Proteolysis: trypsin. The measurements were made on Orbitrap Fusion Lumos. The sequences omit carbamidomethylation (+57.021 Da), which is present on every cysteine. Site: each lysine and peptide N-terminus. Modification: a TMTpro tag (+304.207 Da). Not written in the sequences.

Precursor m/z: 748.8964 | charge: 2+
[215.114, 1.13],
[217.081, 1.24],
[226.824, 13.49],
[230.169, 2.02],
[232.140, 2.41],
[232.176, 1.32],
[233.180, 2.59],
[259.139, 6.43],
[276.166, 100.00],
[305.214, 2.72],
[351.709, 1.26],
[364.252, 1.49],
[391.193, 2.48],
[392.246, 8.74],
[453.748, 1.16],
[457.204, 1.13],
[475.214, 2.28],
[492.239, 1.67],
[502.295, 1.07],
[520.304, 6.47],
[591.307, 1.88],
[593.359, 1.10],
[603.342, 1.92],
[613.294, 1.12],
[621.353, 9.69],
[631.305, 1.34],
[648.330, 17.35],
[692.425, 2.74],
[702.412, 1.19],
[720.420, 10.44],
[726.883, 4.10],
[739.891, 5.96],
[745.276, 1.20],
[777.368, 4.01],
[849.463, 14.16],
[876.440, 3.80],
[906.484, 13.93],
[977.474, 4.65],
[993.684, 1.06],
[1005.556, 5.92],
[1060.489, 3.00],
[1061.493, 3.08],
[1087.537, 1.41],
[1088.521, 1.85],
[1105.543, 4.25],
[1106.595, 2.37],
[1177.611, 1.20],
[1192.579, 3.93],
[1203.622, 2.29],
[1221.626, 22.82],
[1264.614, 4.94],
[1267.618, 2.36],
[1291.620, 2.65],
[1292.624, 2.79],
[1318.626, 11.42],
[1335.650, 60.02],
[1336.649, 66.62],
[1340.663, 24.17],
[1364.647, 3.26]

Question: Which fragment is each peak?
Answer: y2+ +TR = 276.166, y3+ +D = 391.193, y4+ +T = 492.239, y5+ +V = 591.307, y6+ +G = 648.330, y7+ +E = 777.368, y8+ +V = 876.440, y10+ +QT = 1105.543, b1+ +S = 392.246, b2+ +Q = 520.304, b3+ +T = 621.353, b4+ +V = 720.420, b5+ +E = 849.463, b6+ +G = 906.484, b7+ +V = 1005.556, b8+ +T = 1106.595, b9+ +D = 1221.626, y2-NH3+ = 259.139, y4-NH3+ = 475.214, y6-NH3+ = 631.305, y10-H2O+ = 1087.537, y10-NH3+ = 1088.521, b2-H2O+ = 502.295, b3-H2O+ = 603.342, b4-H2O+ = 702.412, b9-H2O+ = 1203.622, a1+ = 364.252, a3+ = 593.359, a4+ = 692.425, p-H2O++ = 739.891, TD internal = 217.081, tag ion = 305.214

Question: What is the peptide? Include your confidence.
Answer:
* SQTVEGVTDTR [very high]

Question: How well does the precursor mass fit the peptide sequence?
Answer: By calculation the m/z is 748.8974, which means an error of -1.4 ppm.

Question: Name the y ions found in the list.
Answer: y2, y3, y4, y5, y6, y7, y8 and y10.

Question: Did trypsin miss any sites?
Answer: None.